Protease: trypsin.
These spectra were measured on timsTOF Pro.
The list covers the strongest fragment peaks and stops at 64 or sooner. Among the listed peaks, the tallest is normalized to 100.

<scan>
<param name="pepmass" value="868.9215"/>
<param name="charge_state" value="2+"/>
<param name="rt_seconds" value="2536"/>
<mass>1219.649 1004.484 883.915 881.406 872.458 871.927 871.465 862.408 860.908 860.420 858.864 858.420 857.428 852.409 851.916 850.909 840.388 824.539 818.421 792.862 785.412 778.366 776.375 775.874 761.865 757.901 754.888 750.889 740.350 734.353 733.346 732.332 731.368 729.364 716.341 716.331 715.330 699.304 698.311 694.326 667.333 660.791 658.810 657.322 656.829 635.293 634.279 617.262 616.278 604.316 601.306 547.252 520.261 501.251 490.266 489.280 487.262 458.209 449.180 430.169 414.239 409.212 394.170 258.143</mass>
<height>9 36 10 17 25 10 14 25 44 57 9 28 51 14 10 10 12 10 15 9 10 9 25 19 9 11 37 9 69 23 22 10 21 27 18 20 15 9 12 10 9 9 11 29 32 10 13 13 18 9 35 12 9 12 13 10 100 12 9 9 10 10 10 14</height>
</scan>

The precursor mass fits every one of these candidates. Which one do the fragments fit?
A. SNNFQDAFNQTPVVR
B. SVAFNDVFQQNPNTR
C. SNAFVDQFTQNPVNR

SVAFNDVFQQNPNTR, listed as B.

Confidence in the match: 0.99
Annotated peaks:
258.143  b3
487.262  y4
501.251  b5-H2O
601.306  y5
616.278  b6-H2O
617.262  b6-NH3
634.279  b6
715.330  b7-H2O
716.331  b7-NH3
729.364  y6
733.346  b7
740.350  y12^2
775.874  y13^2
776.375  y13^2 iso1
840.388  y7-NH3
857.428  y7
860.420  parent-NH3^2
862.408  b8-H2O
1004.484  y8